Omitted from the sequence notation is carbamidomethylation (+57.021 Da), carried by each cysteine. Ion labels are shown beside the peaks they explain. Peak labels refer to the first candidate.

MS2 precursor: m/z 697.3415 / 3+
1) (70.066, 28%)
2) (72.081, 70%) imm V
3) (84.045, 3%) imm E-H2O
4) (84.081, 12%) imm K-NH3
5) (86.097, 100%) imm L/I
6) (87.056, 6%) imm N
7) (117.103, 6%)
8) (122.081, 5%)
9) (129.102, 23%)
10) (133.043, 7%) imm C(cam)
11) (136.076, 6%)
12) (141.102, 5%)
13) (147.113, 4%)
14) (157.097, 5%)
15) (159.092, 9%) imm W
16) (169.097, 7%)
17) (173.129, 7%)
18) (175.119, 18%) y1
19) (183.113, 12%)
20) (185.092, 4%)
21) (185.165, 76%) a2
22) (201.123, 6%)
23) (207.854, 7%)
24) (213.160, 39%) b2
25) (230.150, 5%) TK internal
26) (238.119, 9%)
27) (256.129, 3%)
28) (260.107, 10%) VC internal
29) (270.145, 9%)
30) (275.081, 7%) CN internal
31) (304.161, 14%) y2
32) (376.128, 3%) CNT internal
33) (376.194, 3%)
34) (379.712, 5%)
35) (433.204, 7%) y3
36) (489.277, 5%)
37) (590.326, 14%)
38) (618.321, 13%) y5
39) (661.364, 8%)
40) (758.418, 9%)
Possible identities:
1. VIVCNTKQDNNWGKEER (prob. 0.90)
Monoisotopic mass: 2089.0011 Da
Backbone bonds with an ion: 5 of 16
Taxon: Mus musculus
Measured neutral mass: 2089.003 Da
Order not fixed by the main ion series: V1-I2, V3-W12, G13-K14

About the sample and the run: Biological source: Mus musculus. The sample was digested using trypsin. What were the spectra measured on? Q Exactive HF.